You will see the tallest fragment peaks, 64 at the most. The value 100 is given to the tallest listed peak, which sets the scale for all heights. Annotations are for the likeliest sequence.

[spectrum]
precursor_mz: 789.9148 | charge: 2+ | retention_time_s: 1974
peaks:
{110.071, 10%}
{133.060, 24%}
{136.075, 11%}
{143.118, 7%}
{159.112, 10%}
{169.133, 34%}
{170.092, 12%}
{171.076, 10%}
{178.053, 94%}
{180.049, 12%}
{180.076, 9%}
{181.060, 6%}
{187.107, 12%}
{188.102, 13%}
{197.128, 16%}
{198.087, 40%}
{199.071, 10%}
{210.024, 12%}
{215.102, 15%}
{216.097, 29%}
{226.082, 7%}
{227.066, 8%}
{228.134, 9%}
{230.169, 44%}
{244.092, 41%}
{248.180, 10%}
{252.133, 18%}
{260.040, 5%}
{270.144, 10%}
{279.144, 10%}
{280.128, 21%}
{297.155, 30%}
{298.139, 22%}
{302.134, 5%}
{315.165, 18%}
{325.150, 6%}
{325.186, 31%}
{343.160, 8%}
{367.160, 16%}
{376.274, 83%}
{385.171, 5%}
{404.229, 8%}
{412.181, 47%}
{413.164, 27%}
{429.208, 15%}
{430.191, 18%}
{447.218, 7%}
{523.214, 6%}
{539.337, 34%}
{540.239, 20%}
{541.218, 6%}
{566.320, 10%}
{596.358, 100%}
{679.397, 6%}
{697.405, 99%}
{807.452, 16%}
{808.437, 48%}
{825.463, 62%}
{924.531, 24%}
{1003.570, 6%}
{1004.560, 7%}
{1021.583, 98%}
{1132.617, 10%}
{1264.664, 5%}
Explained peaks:
596.358,y3
697.405,y4
1021.583,y7
376.274,y1
825.463,y5
808.437,y5-NH3
412.181,b4-H2O
230.169,cleaved tag
244.092,internal DQ
198.087,b2-H2O
539.337,y2
169.133,internal PV-CO
325.186,internal QPV
297.155,b3-H2O
216.097,b2
413.164,b4-NH3
924.531,y6
298.139,b3-NH3
540.239,b5-H2O
430.191,b4
315.165,b3
197.128,internal PV
807.452,y5-H2O
215.102,internal VD
188.102,a2
187.107,internal SV
136.075,immonium Y
1132.617,y8-NH3
199.071,b2-NH3
159.112,internal SV-CO
566.320,y8-H2O++
228.134,internal VQ
343.160,internal VDQ
1004.560,y7-NH3
1003.570,y7-H2O
541.218,b5-NH3
679.397,y4-H2O
302.134,internal SVD
1264.664,y9
Rank 1: QSVDQPVQTGYK[TMT6plex]
Reliability: high, 90%
Next best: -
Modifications: a TMT 6/10/11-plex tag on K12; Calculated monoisotopic mass: 1577.8252 Da; Mass error: -6.4 ppm; Intensity explained: 76%; Backbone bonds with an ion: 10 of 11; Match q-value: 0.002; Precursor neutral mass: 1577.815 Da; Residues the ladder does not order: Q1-S2

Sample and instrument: The proteins had been digested by trypsin.